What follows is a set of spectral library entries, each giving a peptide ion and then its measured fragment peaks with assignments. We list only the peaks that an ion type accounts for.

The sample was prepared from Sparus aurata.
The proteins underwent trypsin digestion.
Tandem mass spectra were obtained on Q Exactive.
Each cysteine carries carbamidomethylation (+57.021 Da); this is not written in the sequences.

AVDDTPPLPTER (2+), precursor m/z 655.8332
(102.055, 26) <immonium E>
(143.117, 51) <a2>
(171.112, 24) <b2>
(175.118, 24) <y1>
(258.143, 10) <a3>
(286.138, 10) <b3>
(314.096, 9) <DDT-H2O internal>
(332.107, 19) <DDT internal>
(405.227, 50) <y7++>
(502.212, 11) <b5>
(502.259, 29) <y4>
(712.394, 33) <y6>
(809.447, 100) <y7>
(910.497, 13) <y8>
(1140.548, 17) <y10>
Certainty: 99%

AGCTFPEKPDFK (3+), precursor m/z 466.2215
(101.071, 46) <a2>
(102.055, 15) <immonium E>
(120.081, 92) <immonium F>
(129.066, 33) <b2>
(129.102, 100) <y1-H2O>
(130.086, 25) <y1-NH3>
(133.043, 37) <immonium C(cam)>
(147.112, 46) <y1>
(276.169, 7) <y2-H2O>
(294.180, 59) <y2>
(301.095, 10) <GCT-H2O internal>
(319.106, 9) <GCT internal>
(355.196, 20) <PEK internal>
(430.728, 28) <y7++>
(506.259, 43) <y4>
(567.275, 26) <PEKPD internal>
(634.354, 13) <y5>
(714.343, 10) <PEKPDF internal>
(860.448, 50) <y7>
(1007.514, 9) <y8>
Certainty: 99%